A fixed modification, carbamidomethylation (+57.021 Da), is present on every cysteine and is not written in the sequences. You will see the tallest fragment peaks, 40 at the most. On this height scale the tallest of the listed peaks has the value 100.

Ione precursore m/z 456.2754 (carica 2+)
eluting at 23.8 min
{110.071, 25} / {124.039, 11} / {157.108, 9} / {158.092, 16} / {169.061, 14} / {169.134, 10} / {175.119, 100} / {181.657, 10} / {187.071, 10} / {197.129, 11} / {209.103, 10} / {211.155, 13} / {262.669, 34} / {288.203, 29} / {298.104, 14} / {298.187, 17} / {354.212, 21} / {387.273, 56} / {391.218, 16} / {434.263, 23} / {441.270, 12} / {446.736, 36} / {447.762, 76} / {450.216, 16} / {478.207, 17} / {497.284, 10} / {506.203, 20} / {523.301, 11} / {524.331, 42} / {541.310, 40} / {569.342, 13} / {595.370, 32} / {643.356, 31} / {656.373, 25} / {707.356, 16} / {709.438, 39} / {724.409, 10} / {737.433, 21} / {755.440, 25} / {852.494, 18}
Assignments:
- 157.108: y1-H2O+
- 158.092: y1-NH3+
- 175.119: y1+
- 354.212: y3-NH3+
- 447.762: prec-NH3++
- 523.301: b5-H2O+
- 541.310: b5+
- 569.342: y5+
- 656.373: y6+
- 709.438: a7+
- 737.433: b7+
- 755.440: y7+
Possible peptides:
- RVSPTPVR (very high)
Mods: none
Elemental formula: C39H70N14O11
Calculated monoisotopic mass: 910.5348 Da
Mass error: +1.5 ppm
Explained intensity: 41%
Bonds covered: 5 of 7
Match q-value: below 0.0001
From protein: Putative pre-16S rRNA nuclease (Rv2554c, P9WGV7)
Residues: 105-112
Taxon: Mycobacterium tuberculosis
Order not shown by the fragments: P4-T5, P6-V7

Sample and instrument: Sample from Mycobacterium tuberculosis H37Rv. Digestion protease: trypsin. Run on Orbitrap Eclipse.